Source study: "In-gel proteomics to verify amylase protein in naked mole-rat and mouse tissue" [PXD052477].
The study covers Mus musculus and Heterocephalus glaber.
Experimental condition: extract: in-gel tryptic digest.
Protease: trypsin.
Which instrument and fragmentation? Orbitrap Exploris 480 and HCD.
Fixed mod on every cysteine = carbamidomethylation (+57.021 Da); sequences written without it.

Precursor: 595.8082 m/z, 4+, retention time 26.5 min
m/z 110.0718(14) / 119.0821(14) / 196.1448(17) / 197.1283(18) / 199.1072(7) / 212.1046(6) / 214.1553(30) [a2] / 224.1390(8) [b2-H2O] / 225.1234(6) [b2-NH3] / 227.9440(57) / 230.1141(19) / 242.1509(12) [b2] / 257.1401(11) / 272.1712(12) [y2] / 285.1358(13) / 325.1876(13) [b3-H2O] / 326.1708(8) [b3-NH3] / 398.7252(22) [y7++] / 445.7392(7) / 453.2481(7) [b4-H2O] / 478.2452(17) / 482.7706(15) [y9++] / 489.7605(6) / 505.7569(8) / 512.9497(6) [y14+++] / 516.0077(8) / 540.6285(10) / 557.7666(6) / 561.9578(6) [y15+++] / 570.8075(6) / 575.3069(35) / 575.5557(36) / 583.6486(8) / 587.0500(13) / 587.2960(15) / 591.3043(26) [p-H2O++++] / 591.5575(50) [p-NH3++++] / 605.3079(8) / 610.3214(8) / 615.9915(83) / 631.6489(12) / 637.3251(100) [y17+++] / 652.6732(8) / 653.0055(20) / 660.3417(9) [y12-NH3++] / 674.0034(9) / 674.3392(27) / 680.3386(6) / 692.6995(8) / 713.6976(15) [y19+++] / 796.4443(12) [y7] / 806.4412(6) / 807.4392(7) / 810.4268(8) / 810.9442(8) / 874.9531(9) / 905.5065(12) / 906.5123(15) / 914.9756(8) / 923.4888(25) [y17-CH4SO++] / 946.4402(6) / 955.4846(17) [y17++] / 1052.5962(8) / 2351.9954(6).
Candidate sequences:
#1 QLTQPEM(ox)SLSREPAPAAERPR (confidence 0.90)
Modifications: oxidation on M7
Mass error: +3.0 ppm
Matched intensity: 39%
Bond coverage: 7 of 20